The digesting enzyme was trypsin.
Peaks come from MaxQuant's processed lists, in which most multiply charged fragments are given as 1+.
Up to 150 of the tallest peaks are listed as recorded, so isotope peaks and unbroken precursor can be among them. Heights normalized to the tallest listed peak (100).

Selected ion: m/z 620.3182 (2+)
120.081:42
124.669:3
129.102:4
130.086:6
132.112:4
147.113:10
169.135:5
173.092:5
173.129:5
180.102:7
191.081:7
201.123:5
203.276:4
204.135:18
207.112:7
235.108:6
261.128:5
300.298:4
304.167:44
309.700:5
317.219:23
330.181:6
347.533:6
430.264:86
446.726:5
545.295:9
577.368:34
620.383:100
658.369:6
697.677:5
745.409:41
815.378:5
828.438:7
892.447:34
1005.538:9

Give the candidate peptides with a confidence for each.
FSLM(ox)SLDPSVK 99%

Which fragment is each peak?
mz,ion
147.113,y1
430.264,y4
545.295,y5
658.369,y6
745.409,y7
892.447,y8
446.726,y8 2+
1005.538,y9
235.108,b2
129.102,y1-H2O
130.086,y1-NH3
330.181,b3-H2O
207.112,a2
173.129,int(SL-CO)
201.123,int(SL)
261.128,int(LM(ox))
120.081,Imm-F

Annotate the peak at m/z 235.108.
The signal at m/z 235.108 corresponds to b2, namely the first 2 residues (FS), charge 1+.

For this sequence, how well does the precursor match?
m/z calculated: 620.3181. Resulting error: +0.1 ppm.

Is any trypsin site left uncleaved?
No missed cleavages.